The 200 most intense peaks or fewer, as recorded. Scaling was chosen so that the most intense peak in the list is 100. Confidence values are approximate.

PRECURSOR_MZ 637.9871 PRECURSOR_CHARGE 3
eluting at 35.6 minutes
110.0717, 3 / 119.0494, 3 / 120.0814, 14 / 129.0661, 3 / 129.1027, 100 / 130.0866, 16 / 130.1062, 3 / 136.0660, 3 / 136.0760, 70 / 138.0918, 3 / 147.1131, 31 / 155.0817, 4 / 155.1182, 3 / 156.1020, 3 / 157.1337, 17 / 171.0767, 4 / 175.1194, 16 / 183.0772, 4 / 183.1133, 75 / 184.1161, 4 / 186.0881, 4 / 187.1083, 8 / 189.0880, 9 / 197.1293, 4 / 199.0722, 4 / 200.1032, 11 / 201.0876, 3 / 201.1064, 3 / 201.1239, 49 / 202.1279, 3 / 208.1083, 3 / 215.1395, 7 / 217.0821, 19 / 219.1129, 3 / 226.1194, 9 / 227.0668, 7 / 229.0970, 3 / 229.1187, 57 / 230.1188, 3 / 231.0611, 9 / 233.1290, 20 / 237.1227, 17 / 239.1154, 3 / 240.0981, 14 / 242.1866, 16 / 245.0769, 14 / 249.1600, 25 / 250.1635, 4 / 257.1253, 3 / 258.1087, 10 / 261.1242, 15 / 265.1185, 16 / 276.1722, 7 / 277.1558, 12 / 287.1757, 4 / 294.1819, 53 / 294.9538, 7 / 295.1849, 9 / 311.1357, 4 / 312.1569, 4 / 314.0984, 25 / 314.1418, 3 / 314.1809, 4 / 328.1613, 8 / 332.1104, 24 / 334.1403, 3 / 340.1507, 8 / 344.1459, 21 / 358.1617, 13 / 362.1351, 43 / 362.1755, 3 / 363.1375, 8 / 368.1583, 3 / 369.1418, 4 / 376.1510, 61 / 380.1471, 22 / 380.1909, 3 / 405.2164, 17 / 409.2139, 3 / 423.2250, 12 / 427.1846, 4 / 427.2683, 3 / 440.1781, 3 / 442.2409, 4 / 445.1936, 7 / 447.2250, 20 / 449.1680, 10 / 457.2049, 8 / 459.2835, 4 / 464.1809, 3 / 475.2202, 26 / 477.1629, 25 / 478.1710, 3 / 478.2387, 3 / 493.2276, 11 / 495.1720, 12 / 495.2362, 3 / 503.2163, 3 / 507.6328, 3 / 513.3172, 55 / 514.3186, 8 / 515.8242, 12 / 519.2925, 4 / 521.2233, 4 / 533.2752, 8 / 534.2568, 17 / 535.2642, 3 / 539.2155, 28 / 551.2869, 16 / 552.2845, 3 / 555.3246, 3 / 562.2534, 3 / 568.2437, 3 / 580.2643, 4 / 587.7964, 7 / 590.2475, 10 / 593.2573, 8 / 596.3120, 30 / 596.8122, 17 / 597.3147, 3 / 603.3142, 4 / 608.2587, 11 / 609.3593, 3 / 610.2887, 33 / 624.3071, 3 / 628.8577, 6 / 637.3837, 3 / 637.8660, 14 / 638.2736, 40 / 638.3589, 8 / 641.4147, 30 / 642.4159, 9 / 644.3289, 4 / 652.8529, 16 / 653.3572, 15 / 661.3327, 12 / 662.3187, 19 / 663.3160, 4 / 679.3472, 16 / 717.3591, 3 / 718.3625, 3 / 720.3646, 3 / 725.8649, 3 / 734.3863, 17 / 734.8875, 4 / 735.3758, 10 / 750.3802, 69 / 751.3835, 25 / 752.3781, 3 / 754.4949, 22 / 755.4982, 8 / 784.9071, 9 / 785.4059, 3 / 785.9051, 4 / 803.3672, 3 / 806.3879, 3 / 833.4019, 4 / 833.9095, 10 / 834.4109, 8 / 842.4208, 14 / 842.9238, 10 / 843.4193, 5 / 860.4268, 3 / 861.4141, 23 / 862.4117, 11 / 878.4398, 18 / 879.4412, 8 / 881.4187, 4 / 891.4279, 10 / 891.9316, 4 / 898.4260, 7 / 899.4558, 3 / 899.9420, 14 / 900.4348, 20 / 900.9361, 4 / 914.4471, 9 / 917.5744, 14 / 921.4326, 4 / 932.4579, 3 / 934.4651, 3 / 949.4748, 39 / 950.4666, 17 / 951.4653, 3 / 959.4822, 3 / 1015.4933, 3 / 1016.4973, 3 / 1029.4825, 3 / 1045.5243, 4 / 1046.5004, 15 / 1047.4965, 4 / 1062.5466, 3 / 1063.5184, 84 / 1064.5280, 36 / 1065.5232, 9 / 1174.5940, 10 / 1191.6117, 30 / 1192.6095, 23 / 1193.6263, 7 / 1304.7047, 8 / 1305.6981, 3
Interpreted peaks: Imm-H = 110.0717 | Imm-F = 120.0814 | y1-H2O = 129.1027 | y1-NH3 = 130.0866 | y1-H2O M+1 = 130.1062 | y1 = 147.1131 | y2-H2O = 276.1722 | y2-NH3 = 277.1558 | y2 = 294.1819 | y2 M+1 = 295.1849 | int KNA = 314.1809 | int QAQ = 328.1613 | int ELD-H2O = 340.1507 | int ELD = 358.1617 | y3-H2O = 405.2164 | y3 = 423.2250 | int KNAQ = 442.2409 | int AQQE = 457.2049 | int DHKN = 495.2362 | y4-H2O = 533.2752 | y4-NH3 = 534.2568 | y4-NH3 M+1 = 535.2642 | y4 = 551.2869 | y10-NH3++ = 587.7964 | y10++ = 596.3120 | y10++ M+1 = 596.8122 | y10++ M+2 = 597.3147 | y5-H2O = 661.3327 | y5-NH3 = 662.3187 | y5-NH3 M+1 = 663.3160 | y5 = 679.3472 | y6 = 750.3802 | y6 M+1 = 751.3835 | y7-H2O = 860.4268 | y7-NH3 = 861.4141 | y7-NH3 M+1 = 862.4117 | y7 = 878.4398 | y7 M+1 = 879.4412 | y8-NH3 = 932.4579 | y8 = 949.4748 | y9-NH3 = 1046.5004 | y9-NH3 M+1 = 1047.4965 | y9 = 1063.5184 | y9 M+1 = 1064.5280 | y9 M+2 = 1065.5232 | y10-NH3 = 1174.5940 | y10 = 1191.6117 | y10 M+1 = 1192.6095
Candidate peptides: {"(ac)-ALELDHKNAQAQQEFK": 0.99}
Precursor mass error: -4.8 ppm
Matched intensity: 35%
Species: Homo sapiens

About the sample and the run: organism=Homo sapiens. Digestion protease: trypsin. Method used for fragmentation: HCD.